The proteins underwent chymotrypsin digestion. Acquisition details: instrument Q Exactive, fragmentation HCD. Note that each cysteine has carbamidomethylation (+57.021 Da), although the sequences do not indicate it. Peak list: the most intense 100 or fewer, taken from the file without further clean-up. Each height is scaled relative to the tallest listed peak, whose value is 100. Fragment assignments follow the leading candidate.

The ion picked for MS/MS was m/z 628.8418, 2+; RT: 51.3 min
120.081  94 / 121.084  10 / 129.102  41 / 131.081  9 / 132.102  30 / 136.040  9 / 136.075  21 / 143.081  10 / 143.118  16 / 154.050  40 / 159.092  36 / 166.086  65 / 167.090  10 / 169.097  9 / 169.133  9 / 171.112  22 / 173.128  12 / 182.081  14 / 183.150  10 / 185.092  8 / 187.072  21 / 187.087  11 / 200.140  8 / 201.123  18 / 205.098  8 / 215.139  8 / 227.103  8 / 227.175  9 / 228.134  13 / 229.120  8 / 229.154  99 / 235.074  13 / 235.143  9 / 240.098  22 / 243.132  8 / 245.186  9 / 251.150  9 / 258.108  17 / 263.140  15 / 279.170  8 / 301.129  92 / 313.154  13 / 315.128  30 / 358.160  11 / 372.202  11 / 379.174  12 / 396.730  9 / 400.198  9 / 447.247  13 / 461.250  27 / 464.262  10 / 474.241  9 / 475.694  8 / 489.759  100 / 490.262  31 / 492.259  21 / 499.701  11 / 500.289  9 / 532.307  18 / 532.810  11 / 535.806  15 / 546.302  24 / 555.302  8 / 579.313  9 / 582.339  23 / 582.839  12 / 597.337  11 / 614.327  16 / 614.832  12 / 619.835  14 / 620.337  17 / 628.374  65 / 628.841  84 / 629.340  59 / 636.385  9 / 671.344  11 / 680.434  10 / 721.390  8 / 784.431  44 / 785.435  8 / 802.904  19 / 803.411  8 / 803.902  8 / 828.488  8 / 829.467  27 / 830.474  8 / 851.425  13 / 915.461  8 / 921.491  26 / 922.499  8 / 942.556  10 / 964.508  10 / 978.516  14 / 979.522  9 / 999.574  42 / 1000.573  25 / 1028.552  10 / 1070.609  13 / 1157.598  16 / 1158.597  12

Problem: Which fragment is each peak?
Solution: 166.086 (y(1)+) | 279.170 (y(2)+) | 829.467 (y(7)+) | 942.556 (y(8)+) | 999.574 (y(9)+) | 500.289 (y(9)++) | 1070.609 (y(10)+) | 535.806 (y(10)++) | 187.072 (b(2)+) | 258.108 (b(3)+) | 315.128 (b(4)+) | 671.344 (b(7)+) | 784.431 (b(8)+) | 921.491 (b(9)+) | 461.250 (b(9)++) | 978.516 (b(10)+) | 489.759 (b(10)++) | 546.302 (b(11)++) | 240.098 (b(3)-H2O+) | 619.835 (prec-H2O++) | 628.841 (prec++) | 120.081 (imm(F)) | 121.084 (imm(F) 13C) | 167.090 (y(1)+ 13C) | 490.262 (b(10)++ 13C) | 620.337 (prec-H2O++ 13C) | 629.340 (prec++ 13C) | 785.435 (b(8)+ 13C) | 830.474 (y(7)+ 13C) | 922.499 (b(9)+ 13C) | 979.522 (b(10)+ 13C) | 1000.573 (y(9)+ 13C)

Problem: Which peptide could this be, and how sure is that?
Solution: (+42.01)-GSAGLSRLHGLF (confidence 99%)

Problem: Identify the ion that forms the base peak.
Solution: The peak at m/z 489.759 is assigned to b(10)++, which represents the first 10 residues (GSAGLSRLHG), charge 2+.

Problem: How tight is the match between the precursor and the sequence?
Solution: With a calculated m/z of 628.8409, the error comes to +1.4 ppm.

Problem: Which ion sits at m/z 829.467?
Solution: At m/z 829.467: y(7)+, corresponding to the last 7 residues (SRLHGLF), charge 1+.